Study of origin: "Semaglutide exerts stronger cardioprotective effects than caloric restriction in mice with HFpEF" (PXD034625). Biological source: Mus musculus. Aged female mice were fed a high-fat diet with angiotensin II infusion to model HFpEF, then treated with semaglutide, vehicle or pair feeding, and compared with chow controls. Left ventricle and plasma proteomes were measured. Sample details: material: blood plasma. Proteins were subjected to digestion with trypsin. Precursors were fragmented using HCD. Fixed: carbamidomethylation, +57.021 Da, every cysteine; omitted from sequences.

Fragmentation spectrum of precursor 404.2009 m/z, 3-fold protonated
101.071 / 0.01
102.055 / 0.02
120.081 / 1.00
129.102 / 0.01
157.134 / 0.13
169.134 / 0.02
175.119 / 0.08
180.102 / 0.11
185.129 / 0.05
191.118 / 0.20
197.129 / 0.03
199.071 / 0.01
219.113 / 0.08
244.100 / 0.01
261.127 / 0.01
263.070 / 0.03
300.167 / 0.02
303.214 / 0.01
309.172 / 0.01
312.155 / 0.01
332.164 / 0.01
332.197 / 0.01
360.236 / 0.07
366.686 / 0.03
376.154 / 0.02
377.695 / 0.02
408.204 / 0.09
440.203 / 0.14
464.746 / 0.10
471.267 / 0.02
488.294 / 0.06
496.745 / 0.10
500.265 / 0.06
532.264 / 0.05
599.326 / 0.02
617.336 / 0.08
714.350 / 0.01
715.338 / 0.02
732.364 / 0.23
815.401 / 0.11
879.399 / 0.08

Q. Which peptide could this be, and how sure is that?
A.
  FALM[Oxidation]DEQGKR: 0.99

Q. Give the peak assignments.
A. 101.071 [Q immonium], 102.055 [E immonium], 120.081 [F immonium], 157.134 [internal AL-CO], 175.119 [y1], 185.129 [internal AL], 191.118 [a2], 219.113 [b2], 261.127 [internal LM[Oxidation]], 263.070 [internal M[Oxidation]D], 300.167 [y5-H2O²⁺], 303.214 [y2], 309.172 [y5²⁺], 332.164 [internal ALM[Oxidation]], 332.197 [b3], 360.236 [y3], 366.686 [y6²⁺], 376.154 [internal LM[Oxidation]D], 408.204 [y7-CH4SO²⁺], 440.203 [y7²⁺], 464.746 [y8-CH4SO²⁺], 471.267 [y4-NH3], 488.294 [y4], 496.745 [y8²⁺], 500.265 [y9-CH4SO²⁺], 532.264 [y9²⁺], 599.326 [y5-H2O], 617.336 [y5], 714.350 [y6-H2O], 715.338 [y6-NH3], 732.364 [y6], 815.401 [y7-CH4SO], 879.399 [y7]

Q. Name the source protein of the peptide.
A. Complement C4-A (C4a, A0AAQ4VMX2), residues 282 to 291 (other genes whose proteins hold it: 7).

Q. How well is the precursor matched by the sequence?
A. A theoretical m/z of 404.2010 puts the error at -0.3 ppm.

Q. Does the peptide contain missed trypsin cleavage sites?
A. 1 left uncut: after K9.

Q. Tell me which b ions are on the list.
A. b2 and b3.